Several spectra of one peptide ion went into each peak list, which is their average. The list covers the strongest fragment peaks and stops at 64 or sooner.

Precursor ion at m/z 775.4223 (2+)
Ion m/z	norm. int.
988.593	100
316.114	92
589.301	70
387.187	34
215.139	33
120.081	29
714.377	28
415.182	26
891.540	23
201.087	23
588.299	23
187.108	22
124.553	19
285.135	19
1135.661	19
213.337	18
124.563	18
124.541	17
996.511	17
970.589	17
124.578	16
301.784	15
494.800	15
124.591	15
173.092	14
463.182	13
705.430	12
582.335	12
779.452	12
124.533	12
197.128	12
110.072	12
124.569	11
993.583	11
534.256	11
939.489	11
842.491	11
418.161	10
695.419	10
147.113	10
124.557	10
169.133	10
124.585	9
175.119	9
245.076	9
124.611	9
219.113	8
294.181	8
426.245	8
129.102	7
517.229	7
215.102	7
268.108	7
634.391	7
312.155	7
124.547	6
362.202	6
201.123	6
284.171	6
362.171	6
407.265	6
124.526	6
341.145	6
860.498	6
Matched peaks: 147.113 is y1, 284.171 is y2, 426.245 is y4, 582.335 is y6, 695.419 is y7, 891.540 is y9, 988.593 is y10, 494.800 is y10++, 1135.661 is y11, 201.087 is b2, 316.114 is b3, 415.182 is b4, 129.102 is y1-H2O, 173.092 is a2, 387.187 is a4, 294.181 is internal PPV, 362.171 is internal DVF, 407.265 is internal PPVI, 110.072 is immonium H, 120.081 is immonium F
Match: AEDVFPPVIGVAAHK (0.99)
Modifications: none | Intensity explained: 43% | Cleavages seen: 10 of 14 | From protein: Protein SopA (sopA, P62556) | Residues: 101-115 | Order not fixed by the main ion series: A1-E2, P7-V8, G10-V11

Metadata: Sample from Escherichia coli. For these spectra the fragmentation method was HCD.